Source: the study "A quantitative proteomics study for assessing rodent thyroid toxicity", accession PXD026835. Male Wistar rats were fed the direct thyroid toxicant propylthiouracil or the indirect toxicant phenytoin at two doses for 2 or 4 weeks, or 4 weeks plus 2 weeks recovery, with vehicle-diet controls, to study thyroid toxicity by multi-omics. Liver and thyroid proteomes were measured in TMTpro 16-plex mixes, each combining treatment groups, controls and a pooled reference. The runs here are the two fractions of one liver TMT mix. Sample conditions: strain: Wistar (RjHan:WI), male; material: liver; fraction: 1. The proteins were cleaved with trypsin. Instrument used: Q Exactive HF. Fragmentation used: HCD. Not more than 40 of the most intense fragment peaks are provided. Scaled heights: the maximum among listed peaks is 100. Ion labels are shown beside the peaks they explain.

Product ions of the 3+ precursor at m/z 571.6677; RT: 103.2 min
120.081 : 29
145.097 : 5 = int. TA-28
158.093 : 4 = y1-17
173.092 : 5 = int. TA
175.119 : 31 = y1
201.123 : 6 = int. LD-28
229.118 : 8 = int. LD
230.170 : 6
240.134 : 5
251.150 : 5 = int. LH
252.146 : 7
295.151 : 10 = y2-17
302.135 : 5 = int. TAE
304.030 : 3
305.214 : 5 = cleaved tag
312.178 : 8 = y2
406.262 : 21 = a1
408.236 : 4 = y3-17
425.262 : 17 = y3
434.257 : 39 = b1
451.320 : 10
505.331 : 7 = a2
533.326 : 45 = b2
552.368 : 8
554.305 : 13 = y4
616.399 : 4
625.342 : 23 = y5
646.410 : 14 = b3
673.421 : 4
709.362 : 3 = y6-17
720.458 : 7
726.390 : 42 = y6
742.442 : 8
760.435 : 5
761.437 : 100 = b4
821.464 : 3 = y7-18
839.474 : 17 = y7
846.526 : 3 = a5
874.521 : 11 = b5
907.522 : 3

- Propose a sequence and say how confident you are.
  (tmtpro)-EVLDILTAELHR
Confidence: secure
Not ruled out: n/a

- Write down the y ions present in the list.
  y1, y2, y3, y4, y5, y6 and y7.

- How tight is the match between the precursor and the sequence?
  Theory gives m/z 571.6671; the error is then +1.1 ppm.